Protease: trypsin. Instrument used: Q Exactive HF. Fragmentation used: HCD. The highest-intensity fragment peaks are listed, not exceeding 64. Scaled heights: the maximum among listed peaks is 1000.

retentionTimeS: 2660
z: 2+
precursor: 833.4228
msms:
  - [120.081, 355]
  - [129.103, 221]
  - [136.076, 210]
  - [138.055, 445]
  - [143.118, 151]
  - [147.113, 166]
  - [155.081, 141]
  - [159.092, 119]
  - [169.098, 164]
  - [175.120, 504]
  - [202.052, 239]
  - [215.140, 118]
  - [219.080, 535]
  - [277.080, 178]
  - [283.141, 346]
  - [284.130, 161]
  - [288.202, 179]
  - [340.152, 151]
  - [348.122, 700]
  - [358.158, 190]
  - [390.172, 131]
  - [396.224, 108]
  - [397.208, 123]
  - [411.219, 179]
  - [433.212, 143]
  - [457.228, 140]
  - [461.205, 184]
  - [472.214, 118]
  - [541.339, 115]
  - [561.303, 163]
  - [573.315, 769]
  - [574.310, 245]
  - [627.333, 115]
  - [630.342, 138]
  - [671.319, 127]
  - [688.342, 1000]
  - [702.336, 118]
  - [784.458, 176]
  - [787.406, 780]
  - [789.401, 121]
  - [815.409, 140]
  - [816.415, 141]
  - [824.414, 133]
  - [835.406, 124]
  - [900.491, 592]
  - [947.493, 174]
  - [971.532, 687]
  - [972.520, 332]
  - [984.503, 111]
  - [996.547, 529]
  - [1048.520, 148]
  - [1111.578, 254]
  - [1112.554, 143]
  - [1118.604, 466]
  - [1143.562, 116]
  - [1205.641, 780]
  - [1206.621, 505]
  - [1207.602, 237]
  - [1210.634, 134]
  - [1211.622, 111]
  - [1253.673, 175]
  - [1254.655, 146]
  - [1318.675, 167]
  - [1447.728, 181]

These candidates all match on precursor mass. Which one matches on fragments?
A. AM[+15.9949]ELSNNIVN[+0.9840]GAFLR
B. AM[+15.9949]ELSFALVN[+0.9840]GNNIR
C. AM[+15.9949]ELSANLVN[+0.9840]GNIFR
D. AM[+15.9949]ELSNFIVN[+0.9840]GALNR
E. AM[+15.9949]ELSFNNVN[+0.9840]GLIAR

B, sequence AM[+15.9949]ELSFALVN[+0.9840]GNNIR. Count the b and y ions that match: 8 for A, 13 for B, 7 for C, 7 for D and 8 for E.

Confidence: 98%
Peak annotations: 688.342 y6, 787.406 y7, 1205.641 y11, 573.315 y5, 348.122 b3, 971.532 y9, 900.491 y8, 219.080 b2, 175.120 y1, 1118.604 y10, 120.081 imm. F, 461.205 b4, 1447.728 y13, 288.202 y2, 433.212 a4, 155.081 b2-CH4SO, 824.414 precursor-H2O 2+, 390.172 internal M[+15.9949]EL, 671.319 y6-NH3, 397.208 b4-CH4SO